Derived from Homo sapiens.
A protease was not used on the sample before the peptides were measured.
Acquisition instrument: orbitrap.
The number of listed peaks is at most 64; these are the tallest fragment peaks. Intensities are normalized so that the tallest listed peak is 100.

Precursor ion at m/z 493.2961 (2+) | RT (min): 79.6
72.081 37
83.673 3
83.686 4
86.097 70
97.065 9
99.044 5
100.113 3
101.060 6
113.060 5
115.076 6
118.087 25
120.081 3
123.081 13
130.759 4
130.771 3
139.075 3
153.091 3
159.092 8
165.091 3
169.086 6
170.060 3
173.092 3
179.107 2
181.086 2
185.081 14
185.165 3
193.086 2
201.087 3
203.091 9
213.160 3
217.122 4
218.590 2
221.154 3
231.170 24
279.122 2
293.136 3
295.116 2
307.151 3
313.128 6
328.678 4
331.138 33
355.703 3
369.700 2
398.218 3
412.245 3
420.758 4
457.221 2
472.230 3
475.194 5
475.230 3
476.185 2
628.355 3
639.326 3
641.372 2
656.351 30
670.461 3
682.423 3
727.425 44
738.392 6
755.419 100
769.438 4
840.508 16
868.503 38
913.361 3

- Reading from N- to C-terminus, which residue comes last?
  That is valine (V).

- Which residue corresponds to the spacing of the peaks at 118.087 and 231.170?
  It works out to 113.083, which fits leucine or isoleucine (L/I) (residue mass 113.084).

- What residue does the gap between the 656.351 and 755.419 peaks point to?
  Difference 99.068, in line with valine (V) (residue mass 99.068).

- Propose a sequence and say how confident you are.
  WERLAVLV
Reliability: confident, 99%

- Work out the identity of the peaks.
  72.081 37 imm V
83.673 3 ?
83.686 4 ?
86.097 70 imm L/I
97.065 9 ?
99.044 5 ?
100.113 3 ?
101.060 6 ?
113.060 5 ?
115.076 6 ?
118.087 25 y1
120.081 3 ?
123.081 13 ?
130.759 4 ?
130.771 3 ?
139.075 3 ?
153.091 3 ?
159.092 8 imm W
165.091 3 ?
169.086 6 ?
170.060 3 ?
173.092 3 ?
179.107 2 ?
181.086 2 ?
185.081 14 ?
185.165 3 ?
193.086 2 ?
201.087 3 ?
203.091 9 ?
213.160 3 y2-H2O
217.122 4 ?
218.590 2 ?
221.154 3 ?
231.170 24 y2
279.122 2 ?
293.136 3 ?
295.116 2 ?
307.151 3 ?
313.128 6 ?
328.678 4 b5^2
331.138 33 ?
355.703 3 ?
369.700 2 b6-NH3^2
398.218 3 ?
412.245 3 ?
420.758 4 ?
457.221 2 ?
472.230 3 b3
475.194 5 ?
475.230 3 ?
476.185 2 ?
628.355 3 a5
639.326 3 b5-NH3
641.372 2 ?
656.351 30 b5
670.461 3 y6
682.423 3 ?
727.425 44 a6
738.392 6 b6-NH3
755.419 100 b6
769.438 4 ?
840.508 16 a7
868.503 38 b7
913.361 3 ?

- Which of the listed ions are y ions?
  y1, y2 and y6.

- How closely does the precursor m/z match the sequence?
  Error +2.0 ppm vs. calculated m/z 493.2951.